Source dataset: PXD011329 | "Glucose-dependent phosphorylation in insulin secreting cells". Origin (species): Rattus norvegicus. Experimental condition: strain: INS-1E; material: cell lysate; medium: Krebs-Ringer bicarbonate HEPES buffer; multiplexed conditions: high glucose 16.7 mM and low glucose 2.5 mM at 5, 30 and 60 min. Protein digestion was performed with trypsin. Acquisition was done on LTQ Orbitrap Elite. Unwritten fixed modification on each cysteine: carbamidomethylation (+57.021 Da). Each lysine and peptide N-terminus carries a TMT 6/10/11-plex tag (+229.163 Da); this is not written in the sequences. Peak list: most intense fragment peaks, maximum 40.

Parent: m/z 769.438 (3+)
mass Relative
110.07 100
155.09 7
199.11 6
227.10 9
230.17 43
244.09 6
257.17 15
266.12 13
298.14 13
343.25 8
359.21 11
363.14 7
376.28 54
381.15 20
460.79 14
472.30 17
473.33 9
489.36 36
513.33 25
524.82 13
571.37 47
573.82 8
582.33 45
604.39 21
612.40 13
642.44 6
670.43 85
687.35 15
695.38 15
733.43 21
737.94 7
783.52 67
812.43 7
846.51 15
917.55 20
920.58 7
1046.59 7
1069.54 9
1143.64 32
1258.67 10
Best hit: EIVVIHQDPEALEDIK
Probability correct: 0.99
Could also be: none close
Mods: only the fixed ones; Chemical formula: C98[13C]8H174N22[15N]2O32; Calculated mass: 2305.2935 Da; Bond coverage: 15 of 15; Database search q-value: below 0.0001; Species: Rattus norvegicus; Precursor neutral mass: 2305.292 Da
Interpreted peaks: 376.28 (y1); 489.36 (y2); 604.39 (y3); 733.43 (y4); 846.51 (y5); 917.55 (y6); 1046.59 (y7); 1143.64 (y8); 1258.67 (y9); 359.21 (b1); 472.30 (b2); 571.37 (b3); 670.43 (b4); 783.52 (b5); 920.58 (b6); 460.79 (b6^2); 524.82 (b7^2); 582.33 (b8^2); 695.38 (b10^2); 573.82 (b8-NH3^2); 642.44 (a4); 199.11 (internal-PE-CO); 227.10 (internal-PE); 244.09 (internal-QD); 266.12 (internal-HQ); 298.14 (internal-PEA); 381.15 (internal-HQD); 110.07 (imm. H); 230.17 (cleaved tag)